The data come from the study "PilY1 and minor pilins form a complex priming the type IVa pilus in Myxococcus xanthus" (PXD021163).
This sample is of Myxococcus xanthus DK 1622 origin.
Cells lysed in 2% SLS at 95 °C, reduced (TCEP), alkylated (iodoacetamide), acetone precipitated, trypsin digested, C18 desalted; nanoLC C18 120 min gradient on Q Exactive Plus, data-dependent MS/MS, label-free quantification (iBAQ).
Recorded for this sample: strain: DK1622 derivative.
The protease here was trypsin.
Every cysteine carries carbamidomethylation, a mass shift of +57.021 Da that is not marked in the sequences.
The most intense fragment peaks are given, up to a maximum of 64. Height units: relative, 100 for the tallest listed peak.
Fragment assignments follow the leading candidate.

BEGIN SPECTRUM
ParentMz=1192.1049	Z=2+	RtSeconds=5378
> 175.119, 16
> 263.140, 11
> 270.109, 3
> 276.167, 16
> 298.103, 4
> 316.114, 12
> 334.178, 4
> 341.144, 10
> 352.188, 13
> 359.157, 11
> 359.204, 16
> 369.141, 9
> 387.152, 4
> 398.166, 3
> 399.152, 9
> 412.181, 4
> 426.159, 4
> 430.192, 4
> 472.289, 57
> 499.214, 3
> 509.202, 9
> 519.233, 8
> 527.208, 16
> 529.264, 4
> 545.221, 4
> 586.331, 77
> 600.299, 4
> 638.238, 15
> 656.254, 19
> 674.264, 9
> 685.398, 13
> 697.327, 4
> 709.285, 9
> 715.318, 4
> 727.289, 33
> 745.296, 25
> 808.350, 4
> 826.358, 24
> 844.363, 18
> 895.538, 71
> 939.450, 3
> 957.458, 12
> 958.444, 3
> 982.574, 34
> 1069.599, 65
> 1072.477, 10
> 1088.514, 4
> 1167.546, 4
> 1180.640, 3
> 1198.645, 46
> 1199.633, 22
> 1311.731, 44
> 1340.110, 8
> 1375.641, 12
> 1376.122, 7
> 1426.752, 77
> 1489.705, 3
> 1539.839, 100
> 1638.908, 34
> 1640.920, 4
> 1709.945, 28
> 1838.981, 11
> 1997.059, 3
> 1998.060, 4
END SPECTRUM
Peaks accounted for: 175.119 y(1)+ +R; 276.167 y(2)+ +T; 472.289 y(4)+ +PV; 586.331 y(5)+ +N; 685.398 y(6)+ +V; 895.538 y(8)+ +PL; 982.574 y(9)+ +S; 1069.599 y(10)+ +S; 1198.645 y(11)+ +E; 1311.731 y(12)+ +L; 1426.752 y(13)+ +D; 1539.839 y(14)+ +L; 1638.908 y(15)+ +V; 1709.945 y(16)+ +A; 1838.981 y(17)+ +E; 1997.059 y(19)+ +GT; 316.114 b(3)+ +EDA; 387.152 b(4)+ +A; 545.221 b(6)+ +GT; 674.264 b(7)+ +E; 745.296 b(8)+ +A; 844.363 b(9)+ +V; 957.458 b(10)+ +L; 1072.477 b(11)+ +D; 1180.640 y(11)-H2O+; 298.103 b(3)-H2O+; 369.141 b(4)-H2O+; 426.159 b(5)-H2O+; 527.208 b(6)-H2O+; 656.254 b(7)-H2O+; 727.289 b(8)-H2O+; 826.358 b(9)-H2O+; 939.450 b(10)-H2O+; 1167.546 b(12)-H2O+; 359.157 a(4)+; 1998.060 y(19)+ 13C
Candidate: EDAAGTEAVLDLESSPLVNPVTR [secure, 99%]
Formula: C101H167N27O39 | Theoretical neutral mass: 2382.1914 Da | Matched intensity: 82% | Bond coverage: 17 of 22 | Protein match: Uncharacterized protein (MXAN_3761, Q1D5Y0) | Protein positions: 16-38 | Neutral mass: 2382.195 Da | Stretches of unproven order: E1-A3, G5-T6, P16-L17, P20-V21